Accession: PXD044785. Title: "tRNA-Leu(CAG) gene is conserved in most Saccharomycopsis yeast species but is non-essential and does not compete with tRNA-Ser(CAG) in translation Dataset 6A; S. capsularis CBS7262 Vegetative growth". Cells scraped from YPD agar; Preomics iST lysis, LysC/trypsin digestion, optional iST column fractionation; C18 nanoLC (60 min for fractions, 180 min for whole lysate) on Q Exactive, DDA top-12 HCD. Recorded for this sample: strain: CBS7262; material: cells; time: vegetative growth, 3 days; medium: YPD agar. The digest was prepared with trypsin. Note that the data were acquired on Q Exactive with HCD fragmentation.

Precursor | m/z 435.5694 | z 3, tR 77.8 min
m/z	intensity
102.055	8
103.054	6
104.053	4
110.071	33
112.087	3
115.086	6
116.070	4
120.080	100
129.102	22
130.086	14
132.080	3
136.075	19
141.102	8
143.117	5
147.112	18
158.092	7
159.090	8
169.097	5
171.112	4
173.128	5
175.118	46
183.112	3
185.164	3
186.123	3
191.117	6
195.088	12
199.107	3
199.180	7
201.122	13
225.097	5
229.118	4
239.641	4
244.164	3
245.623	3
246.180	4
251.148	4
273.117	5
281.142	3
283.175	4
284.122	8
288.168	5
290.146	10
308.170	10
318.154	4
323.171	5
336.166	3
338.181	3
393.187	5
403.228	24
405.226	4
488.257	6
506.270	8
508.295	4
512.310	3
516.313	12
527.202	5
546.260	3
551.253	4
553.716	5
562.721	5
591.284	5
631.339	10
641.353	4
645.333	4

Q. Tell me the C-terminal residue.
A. Arginine (R)

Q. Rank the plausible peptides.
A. TPHGLPADLLDR, probability 0.99

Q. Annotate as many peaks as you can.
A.
175.118,y1+
110.071,imm. H
403.228,y3+
516.313,y4+
290.146,y2+
631.339,y5+
308.170,a3+
284.122,internal-PAD
506.270,b5+
158.092,y1-NH3+
488.257,b5-H2O+
273.117,y2-NH3+
393.187,b4+
318.154,b3-H2O+
405.226,internal-PHGL
171.112,a2+
199.107,b2+
336.166,b3+
112.087,imm. R-NH3

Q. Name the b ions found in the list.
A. b2, b3, b4 and b5.

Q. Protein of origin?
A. RuvB-like helicase (DASC09_017890, A0AAV5QIB0, Saccharomycopsis crataegensis), residues 336 to 347.

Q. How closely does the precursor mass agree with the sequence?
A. Calc. m/z 435.5701, error -1.6 ppm.

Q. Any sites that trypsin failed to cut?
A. No missed cleavages.